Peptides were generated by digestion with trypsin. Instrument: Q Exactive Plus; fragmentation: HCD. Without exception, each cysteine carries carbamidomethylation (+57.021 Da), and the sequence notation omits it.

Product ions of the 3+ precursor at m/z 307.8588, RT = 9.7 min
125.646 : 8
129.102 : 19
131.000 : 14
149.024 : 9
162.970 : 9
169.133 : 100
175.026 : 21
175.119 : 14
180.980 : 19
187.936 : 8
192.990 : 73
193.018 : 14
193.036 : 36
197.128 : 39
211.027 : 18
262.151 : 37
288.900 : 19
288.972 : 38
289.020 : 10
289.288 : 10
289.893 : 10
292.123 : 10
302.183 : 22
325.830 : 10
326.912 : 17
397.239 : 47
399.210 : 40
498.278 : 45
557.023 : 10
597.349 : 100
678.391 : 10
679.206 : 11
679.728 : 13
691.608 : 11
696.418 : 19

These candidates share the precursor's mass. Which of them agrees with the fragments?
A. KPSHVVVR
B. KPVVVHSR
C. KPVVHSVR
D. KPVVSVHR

Final answer: B, KPVVVHSR.

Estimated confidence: very strong
Explained peaks:
  175.119 y1
  262.151 y2
  399.210 y3
  498.278 y4
  597.349 y5
  696.418 y6
  397.239 y7^2
  302.183 precursor-NH3^3